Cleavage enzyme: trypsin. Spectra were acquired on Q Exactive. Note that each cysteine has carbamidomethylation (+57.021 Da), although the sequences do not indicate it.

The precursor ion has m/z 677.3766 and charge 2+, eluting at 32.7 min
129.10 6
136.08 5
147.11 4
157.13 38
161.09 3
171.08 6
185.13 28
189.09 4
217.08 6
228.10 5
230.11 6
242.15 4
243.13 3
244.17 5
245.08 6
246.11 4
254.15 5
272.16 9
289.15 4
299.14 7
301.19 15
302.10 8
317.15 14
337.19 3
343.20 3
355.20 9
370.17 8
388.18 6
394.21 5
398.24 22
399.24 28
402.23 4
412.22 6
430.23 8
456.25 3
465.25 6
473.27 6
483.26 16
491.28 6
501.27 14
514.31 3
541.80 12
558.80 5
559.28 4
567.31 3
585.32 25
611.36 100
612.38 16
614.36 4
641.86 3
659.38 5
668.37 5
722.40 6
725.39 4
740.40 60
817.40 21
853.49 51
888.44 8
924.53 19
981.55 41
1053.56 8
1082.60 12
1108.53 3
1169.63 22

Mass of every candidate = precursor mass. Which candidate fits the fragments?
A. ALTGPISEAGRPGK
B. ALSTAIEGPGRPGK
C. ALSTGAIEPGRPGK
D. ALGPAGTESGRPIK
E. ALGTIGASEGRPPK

ALSTGAIEPGRPGK, listed as C. Per candidate, the matched b and y ions number 9 for A, 15 for B, 20 for C, 6 for D and 8 for E.

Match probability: 99%
Peak identities:
129.10,y1-H2O
147.11,y1
157.13,a2
161.09,internal-ST-CO
171.08,internal-ST-H2O
185.13,b2
189.09,internal-ST
228.10,internal-STG-H2O
230.11,internal-TGA
242.15,internal-GAI
243.13,internal-IE
244.17,a3
246.11,internal-STG
254.15,b3-H2O
272.16,b3
301.19,y3
317.15,internal-STGA
343.20,internal-TGAI
355.20,b4-H2O
402.23,a5
412.22,b5-H2O
430.23,b5
473.27,a6
483.26,b6-H2O
491.28,y10^2
501.27,b6
514.31,y5
541.80,y11^2
567.31,b12-NH3^2
585.32,y12^2
611.36,y6
614.36,b7
641.86,y13^2
668.37,precursor-H2O^2
722.40,y7-H2O
725.39,b8-H2O
740.40,y7
853.49,y8
924.53,y9
981.55,y10
1053.56,b11
1082.60,y11
1169.63,y12